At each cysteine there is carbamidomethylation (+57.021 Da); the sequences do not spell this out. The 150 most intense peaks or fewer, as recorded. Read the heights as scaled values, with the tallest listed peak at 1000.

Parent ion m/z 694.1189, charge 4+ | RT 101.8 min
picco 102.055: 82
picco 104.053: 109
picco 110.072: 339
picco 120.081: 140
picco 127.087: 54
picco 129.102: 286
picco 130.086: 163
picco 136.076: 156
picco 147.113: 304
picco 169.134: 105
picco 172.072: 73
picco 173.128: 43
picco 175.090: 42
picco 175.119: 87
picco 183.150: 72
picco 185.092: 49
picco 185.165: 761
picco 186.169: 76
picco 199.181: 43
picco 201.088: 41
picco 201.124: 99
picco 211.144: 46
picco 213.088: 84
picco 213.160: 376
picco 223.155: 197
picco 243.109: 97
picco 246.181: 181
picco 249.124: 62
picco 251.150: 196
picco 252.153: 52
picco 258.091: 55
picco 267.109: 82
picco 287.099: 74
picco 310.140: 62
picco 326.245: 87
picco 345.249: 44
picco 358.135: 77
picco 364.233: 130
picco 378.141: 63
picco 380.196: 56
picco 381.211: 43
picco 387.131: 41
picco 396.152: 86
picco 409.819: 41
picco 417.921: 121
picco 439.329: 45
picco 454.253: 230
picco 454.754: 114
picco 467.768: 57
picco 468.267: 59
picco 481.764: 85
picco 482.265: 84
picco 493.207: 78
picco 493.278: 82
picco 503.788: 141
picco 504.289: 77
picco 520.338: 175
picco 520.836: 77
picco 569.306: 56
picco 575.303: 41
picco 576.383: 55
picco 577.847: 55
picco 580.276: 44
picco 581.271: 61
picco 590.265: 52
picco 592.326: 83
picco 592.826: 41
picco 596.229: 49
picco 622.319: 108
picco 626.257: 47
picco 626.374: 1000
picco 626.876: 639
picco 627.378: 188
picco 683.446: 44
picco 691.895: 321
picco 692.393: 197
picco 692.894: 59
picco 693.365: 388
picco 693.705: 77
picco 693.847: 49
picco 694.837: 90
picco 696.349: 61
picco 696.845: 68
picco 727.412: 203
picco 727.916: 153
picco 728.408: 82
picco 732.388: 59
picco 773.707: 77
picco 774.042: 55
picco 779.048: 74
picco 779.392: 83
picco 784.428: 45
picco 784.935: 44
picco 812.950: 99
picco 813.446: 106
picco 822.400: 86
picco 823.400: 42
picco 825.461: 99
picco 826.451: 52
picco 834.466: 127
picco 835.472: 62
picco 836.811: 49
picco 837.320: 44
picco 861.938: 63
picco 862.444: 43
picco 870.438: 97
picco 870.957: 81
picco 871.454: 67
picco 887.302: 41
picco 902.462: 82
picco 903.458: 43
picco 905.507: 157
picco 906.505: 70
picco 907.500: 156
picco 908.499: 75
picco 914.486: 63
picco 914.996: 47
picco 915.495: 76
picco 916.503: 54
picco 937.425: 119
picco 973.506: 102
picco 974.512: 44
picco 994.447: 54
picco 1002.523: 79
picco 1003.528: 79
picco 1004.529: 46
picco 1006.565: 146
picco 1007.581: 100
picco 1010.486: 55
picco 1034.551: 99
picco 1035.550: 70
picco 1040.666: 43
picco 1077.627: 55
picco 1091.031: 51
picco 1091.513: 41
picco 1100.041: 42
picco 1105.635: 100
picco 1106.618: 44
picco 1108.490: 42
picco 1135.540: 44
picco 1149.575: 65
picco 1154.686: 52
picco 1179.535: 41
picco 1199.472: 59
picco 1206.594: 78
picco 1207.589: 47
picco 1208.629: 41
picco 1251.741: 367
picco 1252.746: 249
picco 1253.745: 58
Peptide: LVILHEEAEDGNAMPDLSRPIQVVK - 99%
Modifications: none
Elemental formula: C121H201N33O39S
Monoisotopic mass: 2772.4480 Da
Matched intensity: 63%
Bonds covered: 18 of 24
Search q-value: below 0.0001
Measured neutral mass: 2772.446 Da
Annotation:
mz,ion
102.055,E immonium
104.053,M immonium
110.072,H immonium
129.102,y1-H2O
130.086,y1-NH3
147.113,y1
172.072,internal GN
173.128,y3 2+
183.150,internal PI-CO
185.092,internal PD-CO
185.165,a2
186.169,a2 iso1
201.088,internal EA
201.124,internal LS
211.144,internal PI
213.088,internal PD
213.160,b2
223.155,internal LH-CO
243.109,internal GNA
246.181,y2
251.150,internal LH
252.153,internal LH iso1
267.109,internal HE
287.099,internal DGN
326.245,b3
345.249,y3
358.135,internal DGNA
364.233,internal ILH
378.141,internal HEE-H2O
380.196,internal LHE
396.152,internal HEE
417.921,y11 3+
439.329,b4
493.278,internal ILHE
520.338,y9 2+
520.836,y9 2+ iso1
569.306,internal PDLSR
576.383,b5
577.847,y10 2+
626.374,y11 2+
626.876,y11 2+ iso1
627.378,y11 2+ iso2
683.446,y6
691.895,y12 2+
692.393,y12 2+ iso1
692.894,y12 2+ iso2
696.349,b13 2+
696.845,b13 2+ iso1
727.412,y13 2+
727.916,y13 2+ iso1
779.048,y21 3+
784.428,y14 2+
784.935,y14 2+ iso1
812.950,y15 2+
813.446,y15 2+ iso1
834.466,b7
835.472,b7 iso1
861.938,y16-NH3 2+
862.444,y16-NH3 2+ iso1
905.507,b8
906.505,b8 iso1
1034.551,b9
1035.550,b9 iso1
1091.031,y20-NH3 2+
1149.575,b10
1154.686,y10
1206.594,b11
1207.589,b11 iso1
1251.741,y11
1252.746,y11 iso1
1253.745,y11 iso2

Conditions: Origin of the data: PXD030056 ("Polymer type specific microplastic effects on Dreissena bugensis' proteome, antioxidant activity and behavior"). Biological source: Dreissena rostriformis bugensis. Recorded for this sample: material: digestive gland. The peptides come from proteins digested with trypsin. Instrument of acquisition: Q Exactive HF-X.